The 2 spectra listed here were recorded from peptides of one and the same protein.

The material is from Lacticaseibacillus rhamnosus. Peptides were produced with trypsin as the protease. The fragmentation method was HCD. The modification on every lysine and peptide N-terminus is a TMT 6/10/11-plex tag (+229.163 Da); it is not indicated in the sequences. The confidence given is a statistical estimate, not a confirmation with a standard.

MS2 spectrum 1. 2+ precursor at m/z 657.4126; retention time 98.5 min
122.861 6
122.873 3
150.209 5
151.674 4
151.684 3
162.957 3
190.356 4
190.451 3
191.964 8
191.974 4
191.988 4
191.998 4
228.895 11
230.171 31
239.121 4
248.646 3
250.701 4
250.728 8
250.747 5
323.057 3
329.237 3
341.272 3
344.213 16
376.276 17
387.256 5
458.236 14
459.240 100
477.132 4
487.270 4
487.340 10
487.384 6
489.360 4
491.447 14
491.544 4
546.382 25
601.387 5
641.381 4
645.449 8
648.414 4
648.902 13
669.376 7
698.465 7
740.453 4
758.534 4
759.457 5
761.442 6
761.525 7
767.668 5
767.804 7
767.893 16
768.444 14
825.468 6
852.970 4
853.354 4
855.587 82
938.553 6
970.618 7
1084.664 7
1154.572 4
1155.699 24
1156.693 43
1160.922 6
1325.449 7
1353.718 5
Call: NDPLVGLK
Confidence in the match: 99%
Competing matches: none in contention
Identified fragments:
376.28	y1
489.36	y2
546.38	y3
645.45	y4
758.53	y5
855.59	y6
970.62	y7
344.21	b1
459.24	b2
669.38	b4
768.44	b5
825.47	b6
938.55	b7
641.38	a4
740.45	a5
648.41	p-H2O++
648.90	p-NH3++
230.17	intact tag

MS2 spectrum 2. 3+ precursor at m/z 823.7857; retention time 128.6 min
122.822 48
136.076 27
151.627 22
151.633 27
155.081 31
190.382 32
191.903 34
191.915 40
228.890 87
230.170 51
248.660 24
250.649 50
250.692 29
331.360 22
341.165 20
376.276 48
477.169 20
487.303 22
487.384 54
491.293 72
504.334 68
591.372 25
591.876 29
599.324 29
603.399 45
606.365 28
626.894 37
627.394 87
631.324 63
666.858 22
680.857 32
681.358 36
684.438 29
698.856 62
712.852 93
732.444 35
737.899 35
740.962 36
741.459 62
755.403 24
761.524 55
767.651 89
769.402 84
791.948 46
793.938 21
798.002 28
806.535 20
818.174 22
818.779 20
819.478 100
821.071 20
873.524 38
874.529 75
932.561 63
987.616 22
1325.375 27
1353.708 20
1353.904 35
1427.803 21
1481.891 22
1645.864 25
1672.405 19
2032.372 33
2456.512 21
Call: VRDVM[+15.9949]ATENYLLSEVQK
Confidence in the match: 99%
Competing matches: none in contention
Identified fragments:
376.28	y1
504.33	y2
603.40	y3
732.44	y4
819.48	y5
932.56	y6
631.32	b9++
712.85	b10++
769.40	b11++
487.30	y2-NH3
136.08	imm Y
230.17	intact tag

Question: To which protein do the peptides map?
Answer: DNA-directed RNA polymerase subunit beta' (rpoC, A0A508ZAW6).

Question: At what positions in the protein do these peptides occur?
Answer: VRDVMATENYLLSEVQK (1039-1055), NDPLVGLK (1157-1164).

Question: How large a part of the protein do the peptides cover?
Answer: The sequence coverage is 25 of 1220 residues, equal to 2%.